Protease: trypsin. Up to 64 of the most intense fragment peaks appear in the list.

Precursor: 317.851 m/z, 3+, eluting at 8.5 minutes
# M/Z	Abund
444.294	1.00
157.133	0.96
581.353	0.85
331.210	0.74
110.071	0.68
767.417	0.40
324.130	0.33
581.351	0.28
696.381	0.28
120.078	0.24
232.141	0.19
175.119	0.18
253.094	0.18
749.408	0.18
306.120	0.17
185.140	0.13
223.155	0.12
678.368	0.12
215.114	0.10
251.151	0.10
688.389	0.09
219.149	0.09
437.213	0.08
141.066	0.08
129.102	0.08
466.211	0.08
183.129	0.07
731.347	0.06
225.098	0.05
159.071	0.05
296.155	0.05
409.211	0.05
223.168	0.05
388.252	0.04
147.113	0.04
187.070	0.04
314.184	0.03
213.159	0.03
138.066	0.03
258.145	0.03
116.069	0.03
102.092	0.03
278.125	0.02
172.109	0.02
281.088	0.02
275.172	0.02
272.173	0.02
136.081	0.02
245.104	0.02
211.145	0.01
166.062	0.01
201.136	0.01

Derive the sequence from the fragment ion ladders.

The uncharged mass of the precursor at m/z 317.851 (3+) is 950.531 Da.

Stepping through the y ions from the C-terminus, beginning from water plus a proton (19.018):
y1 175.119: +156.101 = R
y2 232.141: +57.022 = G
y3 331.210: +99.069 = V
y4 444.294: +113.084 = L/I
y5 581.351: +137.057 = H
y6 696.381: +115.030 = D
y7 767.417: +71.036 = A
From the last y ion to the intact peptide (MH+): 184.12 = a gap that may be A + L/I (this step gives no order)

Result: [gap 184.12]ADHLVGR, incomplete where a mass is shown. Mass does not tell L from I, so L stands for either.

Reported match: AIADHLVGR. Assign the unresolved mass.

AI accounts for the 184.12 gap (calc. 184.121).
Whole peptide: calculated 950.530 Da, measured 950.531.

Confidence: 99%
Fragment annotation: 110.071 immonium H, 157.133 a2+, 175.119 y1+, 187.070 internal AD, 213.159 internal LV, 215.114 y2-NH3+, 223.155 internal HL-CO, 225.098 internal DH-CO, 232.141 y2+, 251.151 internal HL, 253.094 internal DH, 314.184 y3-NH3+, 324.130 internal ADH, 331.210 y3+, 437.213 internal IADH, 444.294 y4+, 581.351 y5+, 678.368 y6-H2O+, 696.381 y6+, 749.408 y7-H2O+, 767.417 y7+